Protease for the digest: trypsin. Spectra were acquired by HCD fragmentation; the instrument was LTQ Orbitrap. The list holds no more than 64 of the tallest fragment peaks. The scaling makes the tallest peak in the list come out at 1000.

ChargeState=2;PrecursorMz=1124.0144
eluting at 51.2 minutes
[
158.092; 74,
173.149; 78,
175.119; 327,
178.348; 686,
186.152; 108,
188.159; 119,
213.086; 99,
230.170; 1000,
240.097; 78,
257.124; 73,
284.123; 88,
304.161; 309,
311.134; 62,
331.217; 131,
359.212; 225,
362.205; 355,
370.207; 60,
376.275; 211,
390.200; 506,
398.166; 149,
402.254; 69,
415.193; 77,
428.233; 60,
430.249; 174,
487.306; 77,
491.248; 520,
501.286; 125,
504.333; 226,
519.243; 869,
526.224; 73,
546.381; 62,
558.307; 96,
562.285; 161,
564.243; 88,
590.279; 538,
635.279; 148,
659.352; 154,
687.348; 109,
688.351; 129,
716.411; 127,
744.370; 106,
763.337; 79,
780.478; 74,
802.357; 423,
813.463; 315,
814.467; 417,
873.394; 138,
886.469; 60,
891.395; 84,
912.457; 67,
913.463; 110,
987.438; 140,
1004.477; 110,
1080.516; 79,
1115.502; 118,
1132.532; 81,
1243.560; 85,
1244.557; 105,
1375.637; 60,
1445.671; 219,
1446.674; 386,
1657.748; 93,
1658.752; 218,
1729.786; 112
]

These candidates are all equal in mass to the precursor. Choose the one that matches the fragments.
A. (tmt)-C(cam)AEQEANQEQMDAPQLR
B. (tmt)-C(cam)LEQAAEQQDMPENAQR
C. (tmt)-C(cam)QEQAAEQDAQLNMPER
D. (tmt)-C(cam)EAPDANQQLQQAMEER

D, which is (tmt)-C(cam)EAPDANQQLQQAMEER.

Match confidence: 0.99
Peak annotations: 175.119: y1; 304.161: y2; 564.243: y4; 635.279: y5; 763.337: y6; 891.395: y7; 1004.477: y8; 1132.532: y9; 1445.671: y12; 1657.748: y14; 390.200: b1; 519.243: b2; 590.279: b3; 802.357: b5; 873.394: b6; 987.438: b7; 1115.502: b8; 1243.560: b9; 158.092: y1-NH3; 415.193: y3-H2O; 362.205: a1; 491.248: a2; 562.285: a3; 213.086: int PD; 257.124: int QQ; 284.123: int APD; 370.207: int QQL; 398.166: int PDAN; 526.224: int PDANQ; 230.170: whole tag; 1244.557: b9 isotope
Another precursor seems to contribute: (tmt)-EAAGEGPALYEDPPDQK(tmt), 2+, precursor 1123.07. Ions: 376.275: y1; 430.249: b2; 501.286: b3; 504.333: y2; 558.307: b4; 687.348: b5; 716.411: y4; 744.370: b6; 813.463: y5; 912.457: b8